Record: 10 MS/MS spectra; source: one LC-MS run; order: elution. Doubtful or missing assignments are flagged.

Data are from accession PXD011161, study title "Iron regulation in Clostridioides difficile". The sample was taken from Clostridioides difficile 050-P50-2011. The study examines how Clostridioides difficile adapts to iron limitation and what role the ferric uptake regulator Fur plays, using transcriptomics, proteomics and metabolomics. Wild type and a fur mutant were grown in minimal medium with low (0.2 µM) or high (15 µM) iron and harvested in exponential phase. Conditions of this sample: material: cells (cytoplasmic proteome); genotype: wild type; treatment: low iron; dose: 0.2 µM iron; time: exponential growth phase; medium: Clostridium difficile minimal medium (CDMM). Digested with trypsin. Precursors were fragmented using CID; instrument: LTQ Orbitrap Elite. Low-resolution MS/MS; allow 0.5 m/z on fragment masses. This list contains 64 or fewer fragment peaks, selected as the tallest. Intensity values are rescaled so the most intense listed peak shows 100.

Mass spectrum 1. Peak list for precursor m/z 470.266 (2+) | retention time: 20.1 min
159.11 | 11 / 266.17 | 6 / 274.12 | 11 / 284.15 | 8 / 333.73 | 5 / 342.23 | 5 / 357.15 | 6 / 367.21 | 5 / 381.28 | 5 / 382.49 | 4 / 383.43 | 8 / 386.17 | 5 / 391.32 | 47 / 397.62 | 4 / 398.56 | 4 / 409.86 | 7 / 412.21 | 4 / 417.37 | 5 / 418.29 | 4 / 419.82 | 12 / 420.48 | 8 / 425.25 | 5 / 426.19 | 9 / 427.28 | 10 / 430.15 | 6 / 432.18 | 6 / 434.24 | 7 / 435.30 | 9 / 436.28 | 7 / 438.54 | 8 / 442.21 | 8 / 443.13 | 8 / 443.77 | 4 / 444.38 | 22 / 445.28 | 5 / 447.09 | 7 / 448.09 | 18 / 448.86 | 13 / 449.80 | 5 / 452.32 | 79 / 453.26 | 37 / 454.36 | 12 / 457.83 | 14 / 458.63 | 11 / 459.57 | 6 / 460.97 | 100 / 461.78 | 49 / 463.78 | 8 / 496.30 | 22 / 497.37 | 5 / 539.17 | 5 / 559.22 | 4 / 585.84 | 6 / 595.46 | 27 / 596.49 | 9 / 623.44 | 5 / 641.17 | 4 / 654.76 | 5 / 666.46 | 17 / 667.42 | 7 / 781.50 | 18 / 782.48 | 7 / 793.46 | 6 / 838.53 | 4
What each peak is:
284.15 y2
496.30 y4
595.46 y5
666.46 y6
333.73 y6++
781.50 y7
391.32 y7++
838.53 y8
419.82 y8++
159.11 b2
274.12 b3
444.38 b5
793.46 b8
266.17 y2-H2O
426.19 b5-H2O
427.28 b5-NH3
460.97 precursor-H2O++
445.28 b5 13C
497.37 y4 13C
596.49 y5 13C
667.42 y6 13C
782.48 y7 13C
Shortlist:
#1 TGN[+0.9840]AVLVHK [secure]
Modified residues: deamidation on N3 | Elemental formula: C41H70N12O13 | Explained intensity: 46% | Neutral mass: 938.517 Da

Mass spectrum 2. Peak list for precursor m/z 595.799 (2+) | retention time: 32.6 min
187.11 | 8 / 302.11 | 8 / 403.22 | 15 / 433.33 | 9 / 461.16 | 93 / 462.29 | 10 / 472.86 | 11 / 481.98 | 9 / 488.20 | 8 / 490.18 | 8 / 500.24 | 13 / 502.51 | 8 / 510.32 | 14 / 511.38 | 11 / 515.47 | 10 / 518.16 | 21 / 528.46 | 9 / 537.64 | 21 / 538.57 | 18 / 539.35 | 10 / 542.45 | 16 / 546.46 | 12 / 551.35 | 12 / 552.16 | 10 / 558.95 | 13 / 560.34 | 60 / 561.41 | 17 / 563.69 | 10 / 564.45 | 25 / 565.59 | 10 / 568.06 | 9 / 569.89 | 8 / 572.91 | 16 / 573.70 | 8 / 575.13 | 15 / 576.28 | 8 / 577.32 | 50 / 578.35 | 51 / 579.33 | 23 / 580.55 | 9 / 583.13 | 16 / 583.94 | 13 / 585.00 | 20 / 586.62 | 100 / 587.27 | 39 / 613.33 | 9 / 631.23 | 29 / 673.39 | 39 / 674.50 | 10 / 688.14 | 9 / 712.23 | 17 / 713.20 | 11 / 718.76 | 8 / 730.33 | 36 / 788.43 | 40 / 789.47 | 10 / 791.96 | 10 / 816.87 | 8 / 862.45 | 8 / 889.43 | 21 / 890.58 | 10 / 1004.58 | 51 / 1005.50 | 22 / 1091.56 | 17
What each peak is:
461.16 y5
560.34 y6
673.39 y7
788.43 y8
889.43 y9
1004.58 y10
502.51 y10++
1091.56 y11
546.46 y11++
187.11 b2
302.11 b3
403.22 b4
518.16 b5
631.23 b6
730.33 b7
500.24 b5-H2O
613.33 b6-H2O
490.18 a5
586.62 precursor-H2O++
462.29 y5 13C
561.41 y6 13C
674.50 y7 13C
789.47 y8 13C
890.58 y9 13C
1005.50 y10 13C
Shortlist:
#1 VSDTDLVN[+0.9840]GAAK [probable]
Modified residues: deamidation on N8 | Elemental formula: C49H83N13O21 | Explained intensity: 53% | Protein's organism: Clostridioides difficile | Neutral mass: 1189.583 Da

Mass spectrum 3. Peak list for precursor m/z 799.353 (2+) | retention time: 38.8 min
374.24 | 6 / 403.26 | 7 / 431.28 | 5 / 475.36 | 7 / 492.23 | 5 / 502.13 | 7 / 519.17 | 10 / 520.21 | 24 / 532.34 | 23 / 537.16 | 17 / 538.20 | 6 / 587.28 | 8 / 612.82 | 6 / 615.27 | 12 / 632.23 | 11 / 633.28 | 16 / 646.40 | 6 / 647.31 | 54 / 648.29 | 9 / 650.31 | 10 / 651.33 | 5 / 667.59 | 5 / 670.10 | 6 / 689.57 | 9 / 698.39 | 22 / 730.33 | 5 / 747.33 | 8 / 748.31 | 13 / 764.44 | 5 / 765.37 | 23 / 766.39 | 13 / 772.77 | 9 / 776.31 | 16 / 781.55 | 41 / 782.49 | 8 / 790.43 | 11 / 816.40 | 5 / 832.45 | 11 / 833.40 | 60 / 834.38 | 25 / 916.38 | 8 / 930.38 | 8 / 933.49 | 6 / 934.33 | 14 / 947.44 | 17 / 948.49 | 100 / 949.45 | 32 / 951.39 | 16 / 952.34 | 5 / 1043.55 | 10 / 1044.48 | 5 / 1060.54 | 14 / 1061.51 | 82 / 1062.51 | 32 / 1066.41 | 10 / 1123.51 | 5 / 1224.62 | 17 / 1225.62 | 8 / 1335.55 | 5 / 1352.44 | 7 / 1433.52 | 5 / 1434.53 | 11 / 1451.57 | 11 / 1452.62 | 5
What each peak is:
475.36 y4
532.34 y5
647.31 y6
776.31 y7
833.40 y8
948.49 y9
1061.51 y10
1224.62 y11
612.82 y11++
670.10 y12++
698.39 y13++
537.16 b5
650.31 b6
765.37 b7
951.39 b9
1066.41 b10
1123.51 b11
1352.44 b13
1451.57 b14
816.40 y8-NH3
930.38 y9-H2O
1043.55 y10-H2O
519.17 b5-H2O
520.21 b5-NH3
632.23 b6-H2O
633.28 b6-NH3
747.33 b7-H2O
748.31 b7-NH3
933.49 b9-H2O
934.33 b9-NH3
1335.55 b13-NH3
1433.52 b14-H2O
1434.53 b14-NH3
790.43 precursor-H2O++
538.20 b5 13C
648.29 y6 13C
651.33 b6 13C
766.39 b7 13C
834.38 y8 13C
949.45 y9 13C
952.34 b9 13C
1062.51 y10 13C
1225.62 y11 13C
1452.62 b14 13C
Shortlist:
#1 SDGNYLDGEN[+0.9840]GTQVK [secure]
Modified residues: deamidation on N10 | Elemental formula: C65H100N18O29 | Explained intensity: 80% | Neutral mass: 1596.691 Da

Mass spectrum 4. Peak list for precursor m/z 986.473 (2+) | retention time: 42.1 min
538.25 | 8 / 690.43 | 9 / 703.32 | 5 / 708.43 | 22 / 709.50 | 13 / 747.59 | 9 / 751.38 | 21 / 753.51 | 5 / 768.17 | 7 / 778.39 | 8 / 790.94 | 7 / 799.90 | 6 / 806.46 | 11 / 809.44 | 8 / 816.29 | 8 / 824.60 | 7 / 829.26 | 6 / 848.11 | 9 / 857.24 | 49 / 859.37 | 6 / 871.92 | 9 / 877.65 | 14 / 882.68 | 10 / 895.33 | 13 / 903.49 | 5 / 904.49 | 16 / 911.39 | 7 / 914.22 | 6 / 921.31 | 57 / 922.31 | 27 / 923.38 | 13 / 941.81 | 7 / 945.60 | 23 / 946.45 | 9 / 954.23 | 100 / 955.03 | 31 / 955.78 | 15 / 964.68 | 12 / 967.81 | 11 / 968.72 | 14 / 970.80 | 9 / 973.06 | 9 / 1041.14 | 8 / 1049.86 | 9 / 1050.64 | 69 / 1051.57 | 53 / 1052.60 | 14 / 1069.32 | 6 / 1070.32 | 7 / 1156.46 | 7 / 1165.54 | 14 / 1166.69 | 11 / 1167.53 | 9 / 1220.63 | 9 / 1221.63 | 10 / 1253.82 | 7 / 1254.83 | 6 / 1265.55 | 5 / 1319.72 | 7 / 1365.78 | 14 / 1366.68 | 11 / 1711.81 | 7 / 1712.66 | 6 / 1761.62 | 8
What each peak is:
751.38 y6
1050.64 y9
1165.54 y10
1365.78 y12
747.59 y13++
806.46 b8
921.31 b9
1220.63 b12
799.90 b15++
1711.81 b16
824.60 y15-H2O++
690.43 b7-NH3
778.39 a8
922.31 b9 13C
1051.57 y9 13C
1166.69 y10 13C
1366.68 y12 13C
1712.66 b16 13C
Shortlist:
#1 M[+15.9949]ASGDKTVDPSDNTYILK at M+1 [probable]
Modified residues: oxidation on M1 | Elemental formula: C83H135N21O32S | Explained intensity: 37% | Neutral mass: 1970.931 Da (M+1 peak)

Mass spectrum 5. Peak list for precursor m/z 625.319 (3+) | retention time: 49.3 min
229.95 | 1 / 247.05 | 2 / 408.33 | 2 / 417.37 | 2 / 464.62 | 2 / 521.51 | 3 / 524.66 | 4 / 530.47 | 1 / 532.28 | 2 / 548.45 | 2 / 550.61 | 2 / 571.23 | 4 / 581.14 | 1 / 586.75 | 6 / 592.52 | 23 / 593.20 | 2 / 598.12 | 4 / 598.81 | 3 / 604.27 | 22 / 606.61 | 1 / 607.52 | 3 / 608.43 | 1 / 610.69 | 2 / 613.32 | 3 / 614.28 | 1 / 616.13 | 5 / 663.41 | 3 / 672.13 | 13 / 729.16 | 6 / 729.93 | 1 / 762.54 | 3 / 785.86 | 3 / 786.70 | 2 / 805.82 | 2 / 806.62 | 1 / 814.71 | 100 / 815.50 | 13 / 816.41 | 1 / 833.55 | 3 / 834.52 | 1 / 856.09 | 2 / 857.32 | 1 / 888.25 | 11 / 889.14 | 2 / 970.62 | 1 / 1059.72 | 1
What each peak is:
548.45 y5
663.41 y6
762.54 y7
833.55 y8
1059.72 y10
672.13 y13++
729.16 y14++
814.71 y16++
888.25 y17++
592.52 y17+++
532.28 b5
834.52 y8 13C
Shortlist:
#1 VM[+15.9949]GNNPADLLAVDSRTGK [secure]
Modified residues: oxidation on M2 | Elemental formula: C77H132N24O28S | Explained intensity: 61% | Protein's organism: Homo sapiens | Neutral mass: 1872.935 Da

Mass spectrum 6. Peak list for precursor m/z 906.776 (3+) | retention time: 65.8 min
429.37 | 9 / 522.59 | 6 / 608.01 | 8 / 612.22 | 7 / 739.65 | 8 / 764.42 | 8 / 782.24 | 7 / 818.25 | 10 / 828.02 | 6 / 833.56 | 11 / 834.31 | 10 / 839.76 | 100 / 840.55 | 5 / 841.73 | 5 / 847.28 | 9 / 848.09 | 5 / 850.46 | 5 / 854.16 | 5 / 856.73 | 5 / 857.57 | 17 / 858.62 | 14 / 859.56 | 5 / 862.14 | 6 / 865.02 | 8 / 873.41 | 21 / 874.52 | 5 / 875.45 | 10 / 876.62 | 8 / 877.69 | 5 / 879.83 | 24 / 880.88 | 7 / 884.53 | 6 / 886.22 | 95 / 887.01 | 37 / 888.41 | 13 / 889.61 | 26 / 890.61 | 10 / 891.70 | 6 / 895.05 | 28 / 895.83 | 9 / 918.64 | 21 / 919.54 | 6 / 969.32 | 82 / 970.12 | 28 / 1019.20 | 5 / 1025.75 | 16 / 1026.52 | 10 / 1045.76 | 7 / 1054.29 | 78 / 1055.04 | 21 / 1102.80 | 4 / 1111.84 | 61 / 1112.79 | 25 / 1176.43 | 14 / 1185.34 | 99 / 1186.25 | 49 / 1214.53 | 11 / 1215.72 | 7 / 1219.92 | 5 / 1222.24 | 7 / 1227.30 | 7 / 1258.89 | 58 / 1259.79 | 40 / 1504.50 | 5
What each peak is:
857.57 y8
429.37 y8++
522.59 y9++
1214.53 y11
608.01 y11++
918.64 y17++
969.32 y18++
1025.75 y19++
1054.29 y20++
1111.84 y21++
1185.34 y22++
1258.89 y23++
839.76 y23+++
873.41 y24+++
612.22 b5
782.24 b7
1504.50 b14
764.42 b7-H2O
1176.43 y22-H2O++ or y22-NH3++
1215.72 y11 13C
Shortlist:
#1 TTM[+15.9949]FN[+0.9840]GLTGSSQYVGNWPGVTVEKK [probable]
Modified residues: oxidation on M3 and deamidation on N5 | Elemental formula: C120H184N30O40S | Explained intensity: 51% | Neutral mass: 2717.306 Da

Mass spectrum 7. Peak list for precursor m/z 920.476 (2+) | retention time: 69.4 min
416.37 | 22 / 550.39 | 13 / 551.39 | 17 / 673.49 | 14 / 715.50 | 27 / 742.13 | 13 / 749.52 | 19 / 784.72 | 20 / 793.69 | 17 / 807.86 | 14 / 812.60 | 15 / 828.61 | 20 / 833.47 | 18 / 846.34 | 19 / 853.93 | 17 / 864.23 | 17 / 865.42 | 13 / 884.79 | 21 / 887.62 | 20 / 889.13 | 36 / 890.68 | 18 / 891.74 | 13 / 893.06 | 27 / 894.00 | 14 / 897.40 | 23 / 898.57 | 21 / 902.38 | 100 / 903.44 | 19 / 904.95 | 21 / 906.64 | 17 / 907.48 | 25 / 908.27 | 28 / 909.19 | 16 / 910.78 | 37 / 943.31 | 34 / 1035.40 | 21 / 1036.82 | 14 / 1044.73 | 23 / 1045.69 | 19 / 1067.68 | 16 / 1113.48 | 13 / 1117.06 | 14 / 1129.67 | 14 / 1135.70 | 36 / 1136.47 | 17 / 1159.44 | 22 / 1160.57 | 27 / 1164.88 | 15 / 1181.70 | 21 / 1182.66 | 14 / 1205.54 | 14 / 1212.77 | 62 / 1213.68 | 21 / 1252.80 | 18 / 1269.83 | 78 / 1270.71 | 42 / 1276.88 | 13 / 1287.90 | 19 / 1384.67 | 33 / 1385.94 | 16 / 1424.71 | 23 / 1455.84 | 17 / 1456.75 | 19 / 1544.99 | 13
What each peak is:
416.37 y4
715.50 y7
828.61 y8
943.31 y9
1044.73 y10
1212.77 y12
1269.83 y13
1384.67 y14
1455.84 y15
897.40 b10
1424.71 b15
1252.80 y13-NH3
1045.69 y10 13C
1213.68 y12 13C
1270.71 y13 13C
1456.75 y15 13C
Shortlist:
#1 GDVIADGPATDLGE[+14.0157]VALGR [probable]
Modified residues: methylation on E14 | Elemental formula: C78H130N22O29 | Explained intensity: 33% | Protein's organism: Clostridioides difficile | Neutral mass: 1838.937 Da

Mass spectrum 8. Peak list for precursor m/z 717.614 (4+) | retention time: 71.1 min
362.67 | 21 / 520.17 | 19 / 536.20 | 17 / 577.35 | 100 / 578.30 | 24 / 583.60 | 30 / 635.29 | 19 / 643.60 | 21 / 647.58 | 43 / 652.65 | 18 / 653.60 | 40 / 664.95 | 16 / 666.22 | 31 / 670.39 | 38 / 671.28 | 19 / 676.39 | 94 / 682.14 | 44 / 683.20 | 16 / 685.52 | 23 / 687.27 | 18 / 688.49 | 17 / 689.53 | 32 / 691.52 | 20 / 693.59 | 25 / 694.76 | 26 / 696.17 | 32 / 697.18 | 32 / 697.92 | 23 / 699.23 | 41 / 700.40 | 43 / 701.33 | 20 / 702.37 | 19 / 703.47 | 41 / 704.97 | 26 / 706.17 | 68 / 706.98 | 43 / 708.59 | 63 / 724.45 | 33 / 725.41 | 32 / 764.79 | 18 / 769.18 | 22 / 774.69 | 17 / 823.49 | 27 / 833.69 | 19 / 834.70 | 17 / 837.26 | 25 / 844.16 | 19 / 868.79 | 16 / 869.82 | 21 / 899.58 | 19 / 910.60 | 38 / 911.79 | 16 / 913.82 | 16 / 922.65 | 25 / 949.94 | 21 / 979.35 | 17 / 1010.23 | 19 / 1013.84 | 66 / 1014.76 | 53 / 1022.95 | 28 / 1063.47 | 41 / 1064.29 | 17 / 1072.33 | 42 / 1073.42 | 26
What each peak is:
520.17 y4
577.35 y5
724.45 y6
823.49 y7
910.60 y8
769.18 y14++
949.94 y17++
666.22 b12++
837.26 b15++
922.65 b17++
979.35 b18++
1022.95 b19++
1072.33 b20++
578.30 y5 13C
911.79 y8 13C
Shortlist:
#1 VTDKNLNALTIM[+15.9949]VNEGNLSVFGEESR at M+1 [favoured]
Neutral mass: 2866.427 Da (M+1 peak)

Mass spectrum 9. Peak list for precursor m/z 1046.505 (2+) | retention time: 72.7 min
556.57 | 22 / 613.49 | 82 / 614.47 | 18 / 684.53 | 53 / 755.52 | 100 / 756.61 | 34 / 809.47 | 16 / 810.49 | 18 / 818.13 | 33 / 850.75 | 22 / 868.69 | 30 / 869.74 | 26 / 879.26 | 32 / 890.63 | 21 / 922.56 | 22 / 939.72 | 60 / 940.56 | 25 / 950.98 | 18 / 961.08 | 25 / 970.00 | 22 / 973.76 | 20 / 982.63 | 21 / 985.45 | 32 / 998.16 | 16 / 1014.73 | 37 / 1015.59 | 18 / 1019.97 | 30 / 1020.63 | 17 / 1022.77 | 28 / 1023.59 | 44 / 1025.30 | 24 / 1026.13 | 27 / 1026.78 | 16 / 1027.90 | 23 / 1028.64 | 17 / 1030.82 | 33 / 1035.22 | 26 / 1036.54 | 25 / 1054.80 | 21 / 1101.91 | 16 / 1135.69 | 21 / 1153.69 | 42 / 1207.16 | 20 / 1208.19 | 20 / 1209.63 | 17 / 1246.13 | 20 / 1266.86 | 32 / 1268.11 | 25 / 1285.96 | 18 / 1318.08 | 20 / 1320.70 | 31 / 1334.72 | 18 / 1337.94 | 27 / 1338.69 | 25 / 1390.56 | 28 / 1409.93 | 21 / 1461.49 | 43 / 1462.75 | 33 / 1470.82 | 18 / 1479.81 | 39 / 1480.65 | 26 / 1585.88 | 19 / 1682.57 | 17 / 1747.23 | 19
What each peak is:
556.57 y6
613.49 y7
684.53 y8
755.52 y9
868.69 y10
939.72 y11
1054.80 y12
1266.86 y14
1470.82 y16
1585.88 y17
879.26 y19++
1479.81 b15
809.47 b8-NH3
922.56 b9-NH3
1020.63 b10-H2O
1320.70 b13-NH3
1462.75 b15-NH3
850.75 y18++ or y10-H2O
1153.69 y13 or b11
614.47 y7 13C
756.61 y9 13C
940.56 y11 13C
1480.65 b15 13C
Shortlist:
#1 DGYGNN[+0.9840]GM[+15.9949]LVDALAAGPLAAGK [probable]
Modified residues: deamidation on N6 and oxidation on M8 | Elemental formula: C89H142N24O32S | Explained intensity: 45% | Neutral mass: 2090.995 Da

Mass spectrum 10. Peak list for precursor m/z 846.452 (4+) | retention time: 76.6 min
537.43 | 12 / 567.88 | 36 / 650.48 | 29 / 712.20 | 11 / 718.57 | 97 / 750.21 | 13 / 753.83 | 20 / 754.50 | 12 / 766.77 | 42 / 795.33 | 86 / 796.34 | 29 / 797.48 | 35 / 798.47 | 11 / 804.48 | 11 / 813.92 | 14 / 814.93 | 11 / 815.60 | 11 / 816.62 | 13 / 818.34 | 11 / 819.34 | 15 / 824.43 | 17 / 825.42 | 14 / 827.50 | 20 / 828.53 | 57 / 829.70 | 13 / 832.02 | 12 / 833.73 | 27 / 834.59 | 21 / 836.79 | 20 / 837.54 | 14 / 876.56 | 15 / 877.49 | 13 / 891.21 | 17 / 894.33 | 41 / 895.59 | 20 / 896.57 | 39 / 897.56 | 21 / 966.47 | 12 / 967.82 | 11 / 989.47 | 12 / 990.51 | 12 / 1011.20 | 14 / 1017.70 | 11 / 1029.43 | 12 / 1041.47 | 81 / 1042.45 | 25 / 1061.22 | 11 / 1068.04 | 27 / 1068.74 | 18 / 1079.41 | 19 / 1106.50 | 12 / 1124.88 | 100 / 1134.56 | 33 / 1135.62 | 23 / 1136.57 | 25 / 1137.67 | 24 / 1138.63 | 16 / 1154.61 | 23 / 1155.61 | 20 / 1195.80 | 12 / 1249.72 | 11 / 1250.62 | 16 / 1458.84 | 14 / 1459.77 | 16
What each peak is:
966.47 y8
1134.56 y10
567.88 y10++
1136.57 y21++
797.48 b7
891.21 b16++
1068.04 b20++
1124.88 b21++
819.34 y7-H2O
798.47 b7 13C
1135.62 y10 13C
Shortlist:
#1 DLQEVVLKGEEAITVRPGSLLPAEDFDEIAK at M+1 [probable]
Modified residues: none | Elemental formula: C150H245N37O51 | Explained intensity: 22% | Protein's organism: Clostridioides difficile | Neutral mass: 3381.779 Da (M+1 peak)